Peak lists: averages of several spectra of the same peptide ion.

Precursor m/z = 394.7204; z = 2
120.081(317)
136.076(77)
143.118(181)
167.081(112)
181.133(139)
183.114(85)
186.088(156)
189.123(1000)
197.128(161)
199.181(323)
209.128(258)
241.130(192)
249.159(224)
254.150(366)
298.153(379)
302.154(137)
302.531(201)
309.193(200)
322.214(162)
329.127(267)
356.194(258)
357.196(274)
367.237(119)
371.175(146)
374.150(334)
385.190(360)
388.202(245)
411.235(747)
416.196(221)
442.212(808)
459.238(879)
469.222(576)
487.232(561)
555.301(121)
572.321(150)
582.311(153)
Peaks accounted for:
| m/z | ion |
|---|---|
| 189.123 | y2 +LG |
| 186.088 | b3 +AGG |
| 374.150 | b5 +MG |
| 487.232 | b6 +L |
| 469.222 | b6-H2O |
| 582.311 | b7-H2O |
| 459.238 | a6 |
| 302.154 | internal MGL |
Candidate sequences: {"AGGMGLILG": "99%"}
Elemental formula: C34H61N9O10S | Theoretical neutral mass: 787.4262 Da | Bond coverage: 4 of 8 | Protein's organism: Escherichia coli | Order not fixed by the main ion series: A1-G3, M4-G5, L8-G9

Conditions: The sample is from Escherichia coli. These are HCD spectra.